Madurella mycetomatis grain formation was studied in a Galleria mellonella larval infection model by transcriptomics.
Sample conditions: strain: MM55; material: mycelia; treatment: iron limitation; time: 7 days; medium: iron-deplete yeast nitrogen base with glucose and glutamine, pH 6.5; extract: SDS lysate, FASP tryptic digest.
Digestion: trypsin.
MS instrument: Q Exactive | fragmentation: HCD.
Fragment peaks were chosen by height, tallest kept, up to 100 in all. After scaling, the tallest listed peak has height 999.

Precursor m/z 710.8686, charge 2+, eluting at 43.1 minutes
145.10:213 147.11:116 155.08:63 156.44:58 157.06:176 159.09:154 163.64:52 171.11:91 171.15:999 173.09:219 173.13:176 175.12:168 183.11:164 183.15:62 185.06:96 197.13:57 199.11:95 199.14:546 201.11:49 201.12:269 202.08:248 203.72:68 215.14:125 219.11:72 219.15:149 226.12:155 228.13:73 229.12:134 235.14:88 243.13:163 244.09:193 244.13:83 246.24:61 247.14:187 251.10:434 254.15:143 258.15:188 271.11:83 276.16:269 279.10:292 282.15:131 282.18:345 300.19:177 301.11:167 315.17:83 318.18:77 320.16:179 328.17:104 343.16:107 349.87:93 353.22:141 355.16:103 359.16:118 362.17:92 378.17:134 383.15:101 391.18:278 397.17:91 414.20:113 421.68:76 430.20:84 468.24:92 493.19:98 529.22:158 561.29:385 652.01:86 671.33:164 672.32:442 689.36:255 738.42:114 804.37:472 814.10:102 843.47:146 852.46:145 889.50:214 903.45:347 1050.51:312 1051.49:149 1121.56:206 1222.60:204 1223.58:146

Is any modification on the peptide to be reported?
Modifications to report: none.

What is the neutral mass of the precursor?
1419.723 Da. Working: subtract the proton mass 1.00728 from the m/z, then multiply by 2.

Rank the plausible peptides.
1. VVTAFVDQGLDEK (prob. 99%)

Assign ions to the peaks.
171.15	a2
199.14	b2
804.37	y7
672.32	y6-NH3
561.29	y5
903.45	y8
282.18	b3-H2O
1050.51	y9
391.18	y3
276.16	y2
1121.56	y10
1222.60	y11
258.15	y2-H2O
320.16	int. TAF
300.19	b3
301.11	int. DQG
671.33	y6-H2O
353.22	b4-H2O
147.11	y1
414.20	int. DQGL
343.16	int. VDQ
362.17	int. FVD